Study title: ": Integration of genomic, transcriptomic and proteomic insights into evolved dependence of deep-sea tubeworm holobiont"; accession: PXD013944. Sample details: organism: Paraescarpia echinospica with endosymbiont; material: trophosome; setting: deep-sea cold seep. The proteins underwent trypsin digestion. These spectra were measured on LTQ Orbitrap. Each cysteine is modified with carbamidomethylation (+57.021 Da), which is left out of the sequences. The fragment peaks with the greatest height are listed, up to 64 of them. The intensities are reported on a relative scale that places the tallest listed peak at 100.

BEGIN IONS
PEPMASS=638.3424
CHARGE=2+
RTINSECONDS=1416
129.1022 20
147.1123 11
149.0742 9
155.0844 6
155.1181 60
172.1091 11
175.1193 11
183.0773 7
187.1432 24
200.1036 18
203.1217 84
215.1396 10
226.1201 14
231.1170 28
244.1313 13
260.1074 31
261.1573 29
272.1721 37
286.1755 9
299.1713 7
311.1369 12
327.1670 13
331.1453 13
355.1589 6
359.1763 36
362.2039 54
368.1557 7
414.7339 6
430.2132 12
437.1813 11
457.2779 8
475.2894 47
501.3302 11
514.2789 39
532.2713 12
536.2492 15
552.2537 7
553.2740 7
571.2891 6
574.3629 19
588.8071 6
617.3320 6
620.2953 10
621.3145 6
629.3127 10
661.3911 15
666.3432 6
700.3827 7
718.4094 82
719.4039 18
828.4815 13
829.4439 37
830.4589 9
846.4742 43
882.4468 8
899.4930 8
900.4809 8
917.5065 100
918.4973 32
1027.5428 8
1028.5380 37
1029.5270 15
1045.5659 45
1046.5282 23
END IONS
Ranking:
1. VMQAQGSVLTNK	0.99
Mass error: +3.9 ppm
Explained intensity: 67%
Neutral mass: 1274.670 Da
Order not fixed by the main ion series: none
Labelled peaks:
  917.5065 y9
  203.1217 a2
  718.4094 y7
  362.2039 y3
  475.2894 y4
  1045.5659 y10
  846.4742 y8
  514.2789 y10-18^2+
  829.4439 y8-17
  1028.5380 y10-17
  359.1763 b3
  260.1074 MQ internal
  261.1573 y2
  231.1170 b2
  187.1432 LT-28 internal
  129.1022 y1-18
  574.3629 y5
  200.1036 QA internal
  661.3911 y6
  244.1313 y2-17
  331.1453 MQA internal
  430.2132 b4
  172.1091 QA-28 internal
  147.1123 y1
  215.1396 LT internal
  900.4809 y9-17
  899.4930 y9-18
  457.2779 y4-18
  414.7339 y8-18^2+
  588.8071 y11^2+